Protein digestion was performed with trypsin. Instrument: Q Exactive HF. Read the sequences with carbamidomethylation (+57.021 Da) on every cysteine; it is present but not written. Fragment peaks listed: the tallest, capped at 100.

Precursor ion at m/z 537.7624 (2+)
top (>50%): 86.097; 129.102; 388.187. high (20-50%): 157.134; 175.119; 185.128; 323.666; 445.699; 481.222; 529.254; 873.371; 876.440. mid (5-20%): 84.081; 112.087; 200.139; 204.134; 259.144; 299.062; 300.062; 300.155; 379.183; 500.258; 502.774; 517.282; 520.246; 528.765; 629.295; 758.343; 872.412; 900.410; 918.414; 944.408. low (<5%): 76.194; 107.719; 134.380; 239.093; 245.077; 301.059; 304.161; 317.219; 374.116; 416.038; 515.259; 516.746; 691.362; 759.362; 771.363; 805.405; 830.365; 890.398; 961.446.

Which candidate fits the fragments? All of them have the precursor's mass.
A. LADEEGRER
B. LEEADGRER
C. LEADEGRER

LADEEGRER, choice A. Matched b and y ions: 14 for A, 8 for B and 9 for C.

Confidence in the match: 99%
Labelled peaks: {"86.097": "imm(L/I)", "112.087": "imm(R-NH3)", "157.134": "a2+", "175.119": "y1+", "185.128": "b2+", "245.077": "DE internal", "259.144": "y4++", "300.155": "b3+", "304.161": "y2+", "323.666": "y5++", "374.116": "DEE internal", "379.183": "y6-H2O++", "388.187": "y6++", "445.699": "y7++", "481.222": "y8++", "500.258": "y4-NH3+", "517.282": "y4+", "528.765": "p-H2O++", "529.254": "p-NH3++", "629.295": "y5-NH3+", "758.343": "y6-NH3+", "771.363": "b7+", "872.412": "a8+", "873.371": "y7-NH3+", "890.398": "y7+", "900.410": "b8+", "944.408": "y8-NH3+", "961.446": "y8+"}
Probable co-eluting peptide: AKANSESALGK/2 at m/z 538.29, with b2+ 200.139, y2+ 204.134, y3+ 317.219, y7+ 691.362, b8+ 759.362, y8+ 805.405, y9+ 876.440